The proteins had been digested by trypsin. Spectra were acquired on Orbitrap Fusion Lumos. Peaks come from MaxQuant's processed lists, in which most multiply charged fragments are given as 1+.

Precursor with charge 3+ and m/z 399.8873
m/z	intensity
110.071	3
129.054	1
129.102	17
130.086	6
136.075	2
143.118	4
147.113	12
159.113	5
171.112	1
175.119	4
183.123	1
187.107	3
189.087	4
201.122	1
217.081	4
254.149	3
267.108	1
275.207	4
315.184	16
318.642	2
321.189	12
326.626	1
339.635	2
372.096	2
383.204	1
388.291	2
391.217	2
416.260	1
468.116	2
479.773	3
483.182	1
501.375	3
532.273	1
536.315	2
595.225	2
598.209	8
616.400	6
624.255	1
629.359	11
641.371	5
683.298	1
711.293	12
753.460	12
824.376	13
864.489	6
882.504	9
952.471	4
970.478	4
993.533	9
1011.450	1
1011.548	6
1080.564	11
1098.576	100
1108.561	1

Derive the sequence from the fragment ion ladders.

For precursor m/z 399.8873 and charge 3+: neutral mass 1196.640 Da.

y series read C-terminus first; origin at water plus a proton (19.018):
y1 147.113: +128.095 = K
y2 275.207: +128.094 = K
y3 388.291: +113.084 = L/I
y4 501.375: +113.084 = L/I
y5 616.400: +115.025 = D
y6 753.460: +137.060 = H
y7 882.504: +129.044 = E
y8 1011.548: +129.044 = E
y9 1098.576: +87.028 = S
The gap from the last y ion to the whole peptide (MH+) is 99.07, which corresponds to V

matched_peptide = VSEEHDILKK; calculated_mass = 1196.640 Da. The steps do not tell L from I, so the letters chosen there are not shown by the ladders.

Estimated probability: 0.99
Ions assigned:
mz,ion
147.113,y1
275.207,y2
388.291,y3
501.375,y4
616.400,y5
753.460,y6
882.504,y7
1011.548,y8
1098.576,y9
187.107,b2
129.102,y1-H2O
130.086,y1-NH3
864.489,y7-H2O
993.533,y8-H2O
1080.564,y9-H2O
159.113,a2
189.087,int(SE-CO)
217.081,int(SE)
267.108,int(EH)
483.182,int(SEEH)
110.071,Imm-H